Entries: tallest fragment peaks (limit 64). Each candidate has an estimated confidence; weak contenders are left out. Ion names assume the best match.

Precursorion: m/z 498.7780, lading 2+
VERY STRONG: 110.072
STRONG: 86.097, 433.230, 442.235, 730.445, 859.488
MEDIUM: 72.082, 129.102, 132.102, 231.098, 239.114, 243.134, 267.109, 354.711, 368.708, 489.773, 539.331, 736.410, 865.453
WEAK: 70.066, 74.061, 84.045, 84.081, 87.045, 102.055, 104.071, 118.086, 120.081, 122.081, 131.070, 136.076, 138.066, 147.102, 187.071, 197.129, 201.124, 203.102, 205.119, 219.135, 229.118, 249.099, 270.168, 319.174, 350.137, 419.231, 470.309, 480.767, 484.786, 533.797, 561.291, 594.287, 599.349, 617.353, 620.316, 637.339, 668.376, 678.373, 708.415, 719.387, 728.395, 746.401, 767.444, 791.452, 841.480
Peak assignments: {"132.102": "y_1", "730.445": "y_6", "859.488": "y_7", "267.109": "b_2", "637.339": "b_5", "319.174": "b_5++", "736.410": "b_6", "368.708": "b_6++", "865.453": "b_7", "433.230": "b_7++", "243.134": "y_2-H2O", "841.480": "y_7-H2O", "249.099": "b_2-H2O", "620.316": "b_5-NH3", "719.387": "b_6-NH3", "239.114": "a_2", "708.415": "a_6", "489.773": "p-H2O++", "201.124": "VE-CO internal", "203.102": "ET-CO internal", "229.118": "VE internal", "231.098": "ET internal", "470.309": "TRLV internal", "72.082": "immonium V", "74.061": "immonium T", "84.045": "immonium E-H2O", "86.097": "immonium L/I", "102.055": "immonium E", "110.072": "immonium H"}
Likeliest peptide: HETRLVEI, probability 99%
Modifications: none; Elemental formula: C43H73N13O14; Theoretical neutral mass: 995.5400 Da; Bonds covered: 5 of 7; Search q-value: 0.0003; Protein match: Prelamin-A/C (LMNA, P02545); Position in protein: 222-229; Species: Homo sapiens; Observed mass: 995.541 Da; Residues whose order the peaks leave open: T3-L5

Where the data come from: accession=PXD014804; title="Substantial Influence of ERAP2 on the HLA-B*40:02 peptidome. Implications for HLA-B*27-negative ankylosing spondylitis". Taxonomy: Homo sapiens. Recorded for this sample: strain: HMy2.C1R transfected with HLA-B*40:02; material: B lymphoblastoid cells; extract: HLA class I-bound peptides (W6/32 immunoaffinity, acid elution). The experiment did not involve protease digestion of the sample. How were the spectra acquired? On Q Exactive, using HCD.